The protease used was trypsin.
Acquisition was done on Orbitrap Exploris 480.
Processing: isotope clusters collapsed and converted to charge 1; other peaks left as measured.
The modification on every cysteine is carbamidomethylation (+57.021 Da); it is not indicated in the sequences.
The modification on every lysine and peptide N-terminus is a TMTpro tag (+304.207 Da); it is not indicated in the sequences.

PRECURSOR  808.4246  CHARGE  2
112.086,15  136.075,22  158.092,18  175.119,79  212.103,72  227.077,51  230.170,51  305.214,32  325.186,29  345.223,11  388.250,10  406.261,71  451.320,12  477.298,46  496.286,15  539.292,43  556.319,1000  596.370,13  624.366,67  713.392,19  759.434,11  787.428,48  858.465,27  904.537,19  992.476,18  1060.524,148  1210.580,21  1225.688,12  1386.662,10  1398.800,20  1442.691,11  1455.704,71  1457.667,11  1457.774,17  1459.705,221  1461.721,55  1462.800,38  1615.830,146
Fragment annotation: y1 = 175.119 | y3 = 345.223 | y5 = 556.319 | y9 = 992.476 | y11 = 1210.580 | b1 = 406.261 | b2 = 477.298 | b3 = 624.366 | b4 = 787.428 | b5 = 858.465 | b7 = 1060.524 | y1-NH3 = 158.092 | y5-NH3 = 539.292 | a3 = 596.370 | a4 = 759.434 | parent = 1615.830 | internal PN = 212.103 | internal PNL = 325.186 | imm. R-NH3 = 112.086 | imm. Y = 136.075 | tag ion = 305.214
First choice: TAFYASDPNLGR
P(correct): 99%
Next best: n/a
Theoretical neutral mass: 1614.8327 Da; Mass error: +1.2 ppm; Share of listed intensity explained: 75%; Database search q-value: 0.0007